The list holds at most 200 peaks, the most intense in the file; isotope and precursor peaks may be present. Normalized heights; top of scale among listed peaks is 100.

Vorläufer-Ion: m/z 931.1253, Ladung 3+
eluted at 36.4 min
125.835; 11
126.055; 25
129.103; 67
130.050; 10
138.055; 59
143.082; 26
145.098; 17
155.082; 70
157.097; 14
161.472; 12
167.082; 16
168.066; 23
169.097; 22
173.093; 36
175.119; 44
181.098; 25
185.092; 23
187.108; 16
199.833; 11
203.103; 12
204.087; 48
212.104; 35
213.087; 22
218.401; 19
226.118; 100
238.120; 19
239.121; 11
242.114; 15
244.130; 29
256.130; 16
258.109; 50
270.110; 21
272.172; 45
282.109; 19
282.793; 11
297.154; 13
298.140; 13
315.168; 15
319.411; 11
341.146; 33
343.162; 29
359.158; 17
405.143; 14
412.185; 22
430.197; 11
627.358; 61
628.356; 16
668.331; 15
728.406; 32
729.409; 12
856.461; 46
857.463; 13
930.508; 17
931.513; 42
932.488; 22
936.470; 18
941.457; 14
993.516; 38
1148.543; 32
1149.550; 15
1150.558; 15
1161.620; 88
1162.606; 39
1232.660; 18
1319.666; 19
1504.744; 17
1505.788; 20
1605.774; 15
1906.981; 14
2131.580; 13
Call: ATAADPSASIETATGQSAPAHQTPVQQR
Probability: 90%
Modifications: none
Chemical formula: C115H187N37O44
Calculated monoisotopic mass: 2790.3533 Da
Matched intensity: 53%
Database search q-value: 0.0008
Neutral mass: 2790.354 Da
Residues the ladder does not order: A1-T2, P6-T14, G15-Q16, P19-A20, P24-Q27
Interpreted peaks:
y1+	175.119
y5+	627.358
y6+	728.406
y7+	856.461
y8+	993.516
y10+	1161.620
y11+	1232.660
y12+	1319.666
y14+	1504.744
b2+	173.093
b3+	244.130
b4+	315.168
b5+	430.197
b2-H2O+	155.082
b3-H2O+	226.118
b4-H2O+	297.154
b5-H2O+	412.185
a2+	145.098
int(AA)	143.082
int(PS-CO)	157.097
int(PS-H2O)	167.082
int(AP)	169.097
int(PS)	185.092
int(DP)	213.087
int(PSA-H2O)	238.120
int(PSA)	256.130
int(AAD)	258.109
int(PSAS)	343.162
int(TAAD)	359.158
y5+ 13C	628.356
y6+ 13C	729.409
y7+ 13C	857.463

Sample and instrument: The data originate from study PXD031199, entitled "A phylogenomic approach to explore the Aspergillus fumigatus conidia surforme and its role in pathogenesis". Trypsin shaving of 1e9 conidia for 5 min at 37 C, filtered, acidified, dried; nanoLC (C18, 90 min gradient) on Q Exactive HF, Top15 DDA, positive mode. Peptides were generated by digestion with trypsin. Instrument for these spectra: Q Exactive HF.